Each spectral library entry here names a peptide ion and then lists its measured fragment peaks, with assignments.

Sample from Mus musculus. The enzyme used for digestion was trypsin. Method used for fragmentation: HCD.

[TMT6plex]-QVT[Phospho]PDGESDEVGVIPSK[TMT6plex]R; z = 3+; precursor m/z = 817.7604
• 101.07 12 [Q immonium]
• 102.06 18 [E immonium]
• 110.07 28
• 173.15 11
• 175.12 38 [y1]
• 176.16 11
• 188.16 9
• 203.07 7 [SD internal]
• 213.09 11 [PD internal]
• 230.17 92 [whole tag]
• 245.08 8 [DE internal]
• 247.20 11
• 248.18 13
• 270.11 9 [PDG internal]
• 330.23 26 [a1]
• 332.11 9 [ESD internal]
• 345.20 9
• 358.23 67 [b1]
• 362.20 7
• 376.28 8
• 399.15 8 [PDGE internal]
• 405.22 7
• 429.30 12 [a2]
• 434.73 7
• 457.30 34 [b2]
• 458.28 8
• 469.74 10
• 496.30 13
• 540.34 92 [b3-H3PO4]
• 542.86 24 [y8^2]
• 558.35 23
• 560.36 7
• 570.78 12
• 595.34 9
• 607.38 20 [y9^2]
• 607.88 22 [y9^2+i]
• 635.29 8
• 635.80 11
• 656.43 12
• 699.44 35 [y4-NH3]
• 708.41 9 [y11^2]
• 716.46 62 [y4]
• 752.42 12 [b5-H3PO4]
• 771.43 9
• 779.43 22
• 785.43 100
• 791.44 82
• 801.44 15 [y13^2]
• 801.94 35
• 812.52 7 [y5-NH3]
• 829.55 20 [y5]
• 907.48 13 [y15^2]
• 907.98 39
• 928.61 10 [y6]
• 949.50 7
• 985.64 37 [y7]
• 999.03 8
• 1084.70 10 [y8]
• 1098.58 7
• 1099.08 15
• 1140.53 9 [b9-H3PO4]
• 1213.75 8 [y9]
• 1415.79 8
• 1814.95 8
Confidence in the match: 99%

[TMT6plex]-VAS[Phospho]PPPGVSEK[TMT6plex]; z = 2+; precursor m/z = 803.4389
• 110.07 4
• 121.03 12
• 123.04 4
• 138.06 7
• 144.07 4
• 167.03 17
• 167.08 4
• 173.15 4
• 176.16 14
• 179.03 4
• 186.08 4
• 188.16 4
• 195.11 4 [PP internal]
• 196.06 3
• 197.05 6
• 230.17 100 [whole tag]
• 238.12 4
• 274.09 24
• 291.22 6
• 292.10 4
• 301.24 25 [a1]
• 317.20 5
• 329.24 31 [b1]
• 372.28 5 [a2]
• 376.28 12 [y1]
• 400.28 22 [b2]
• 416.27 6
• 469.30 93 [b3-H3PO4]
• 471.78 6 [y7^2]
• 487.31 15 [y2-H2O]
• 520.30 5 [y8^2]
• 538.36 4
• 566.35 6 [b4-H3PO4]
• 592.35 16 [y3]
• 748.44 5 [y5]
• 754.45 60 [prec-H3PO4^2]
• 763.45 17
• 845.49 31 [y6]
• 942.55 45 [y7]
• 1039.60 42 [y8]
• 1179.66 5 [y10-H3PO4]
Confidence in the match: 99%